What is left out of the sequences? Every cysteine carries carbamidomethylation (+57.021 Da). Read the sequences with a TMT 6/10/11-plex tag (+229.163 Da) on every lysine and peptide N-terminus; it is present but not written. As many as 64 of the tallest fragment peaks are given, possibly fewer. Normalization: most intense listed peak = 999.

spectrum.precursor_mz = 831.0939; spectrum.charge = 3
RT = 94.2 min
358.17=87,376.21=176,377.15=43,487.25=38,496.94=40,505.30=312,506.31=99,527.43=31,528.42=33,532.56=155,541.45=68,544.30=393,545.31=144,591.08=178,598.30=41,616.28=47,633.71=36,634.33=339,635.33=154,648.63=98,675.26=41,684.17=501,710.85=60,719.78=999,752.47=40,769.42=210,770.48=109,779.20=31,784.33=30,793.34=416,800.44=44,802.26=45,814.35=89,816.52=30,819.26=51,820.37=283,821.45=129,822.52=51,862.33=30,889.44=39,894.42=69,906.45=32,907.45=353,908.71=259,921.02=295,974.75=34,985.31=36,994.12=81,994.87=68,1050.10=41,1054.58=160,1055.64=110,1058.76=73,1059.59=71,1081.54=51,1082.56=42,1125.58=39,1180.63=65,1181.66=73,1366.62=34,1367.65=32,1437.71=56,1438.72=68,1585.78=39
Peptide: QWPQGPSAVDAAFSWEEK
Match probability: 99%
PTMs: only the fixed ones; Chemical formula: C109[13C]8H169N25[15N]2O33; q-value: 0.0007; Protein: Hemopexin (HPX, P02790); Protein positions: 300-317; Residues whose order the peaks leave open: P3-Q4, G5-A8
Annotated peaks: 358.17 = b1; 376.21 = y1; 377.15 = y1 isotope; 487.25 = y2-H2O; 505.30 = y2; 506.31 = y2 isotope; 544.30 = b2; 545.31 = b2 isotope; 591.08 = b9++; 616.28 = y3-H2O; 634.33 = y3; 635.33 = y3 isotope; 648.63 = b10++; 684.17 = b11++; 719.78 = b12++; 752.47 = b4-NH3; 769.42 = b4; 770.48 = b4 isotope; 793.34 = b13++; 820.37 = y4; 821.45 = y4 isotope; 889.44 = y5-H2O; 906.45 = b6-NH3; 907.45 = y5; 974.75 = y16++; 994.12 = b16++; 1054.58 = y6; 1055.64 = y6 isotope; 1081.54 = b8; 1082.56 = b8 isotope; 1125.58 = y7; 1180.63 = b9; 1366.62 = b11; 1367.65 = b11 isotope; 1437.71 = b12

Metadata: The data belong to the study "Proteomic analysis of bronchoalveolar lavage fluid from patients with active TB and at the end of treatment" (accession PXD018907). Material from Homo sapiens was analysed. Recorded for this sample: material: bronchoalveolar lavage fluid supernatant; mixed groups: active TB pretreatment and end of treatment in one TMT set; extract: albumin and IgG depleted, C18 StageTip fractionated peptides; fraction: fraction 6. Protease: trypsin. Acquired on Orbitrap Fusion Lumos with CID. Fragment masses are of low resolution, good to about 0.5 m/z.